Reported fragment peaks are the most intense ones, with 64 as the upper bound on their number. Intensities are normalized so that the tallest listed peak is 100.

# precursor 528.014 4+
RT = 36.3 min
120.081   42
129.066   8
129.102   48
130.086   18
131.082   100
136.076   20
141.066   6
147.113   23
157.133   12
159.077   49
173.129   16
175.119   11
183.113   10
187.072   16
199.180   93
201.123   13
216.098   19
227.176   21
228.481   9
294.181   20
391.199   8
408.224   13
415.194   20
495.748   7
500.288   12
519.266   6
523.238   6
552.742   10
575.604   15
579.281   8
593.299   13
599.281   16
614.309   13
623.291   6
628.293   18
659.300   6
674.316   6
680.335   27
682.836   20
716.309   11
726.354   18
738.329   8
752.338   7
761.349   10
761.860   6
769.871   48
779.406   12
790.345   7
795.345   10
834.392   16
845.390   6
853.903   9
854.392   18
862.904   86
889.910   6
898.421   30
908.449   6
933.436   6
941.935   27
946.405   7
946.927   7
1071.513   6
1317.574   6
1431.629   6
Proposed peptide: ILSAGESSHRYEVSGQNFK
Conf.: 0.99
Modified residues: none
Formula: C91H141N27O31
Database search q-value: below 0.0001
Source protein: Zinc finger protein 594 (ZNF594, Q96JF6)
Taxon: Homo sapiens
Neutral mass: 2108.027 Da
Identified fragments: {"120.081": "immonium F", "129.066": "internal-AG", "129.102": "y1-H2O+", "130.086": "y1-NH3+", "131.082": "internal-SA-CO", "136.076": "immonium Y", "141.066": "internal-SA-H2O", "147.113": "y1+", "159.077": "internal-SA", "173.129": "internal-LS-CO", "183.113": "internal-LS-H2O", "187.072": "internal-GE", "199.180": "a2+", "201.123": "internal-LS", "216.098": "internal-SAG", "227.176": "b2+", "294.181": "y2+", "391.199": "y3-NH3+", "408.224": "y3+", "575.604": "y15+++", "593.299": "y5+", "599.281": "y16+++", "614.309": "y10++", "628.293": "y17+++", "680.335": "y6+", "682.836": "y11++", "726.354": "y12++", "769.871": "y13++", "779.406": "y7+", "834.392": "y14++", "853.903": "y15-H2O++", "854.392": "y15-NH3++", "862.904": "y15++", "889.910": "y16-NH3++", "898.421": "y16++", "908.449": "y8+", "941.935": "y17++", "1071.513": "y9+"}

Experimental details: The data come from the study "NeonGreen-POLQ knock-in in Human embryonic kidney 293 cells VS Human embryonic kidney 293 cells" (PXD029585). Origin (species): Homo sapiens. The sample: strain: HEK-293T; material: nuclear extract; extract: mNeonGreen-Trap immunoprecipitation. The proteins underwent trypsin digestion. Peptides were fragmented with HCD and the spectra were recorded on Orbitrap Exploris 480.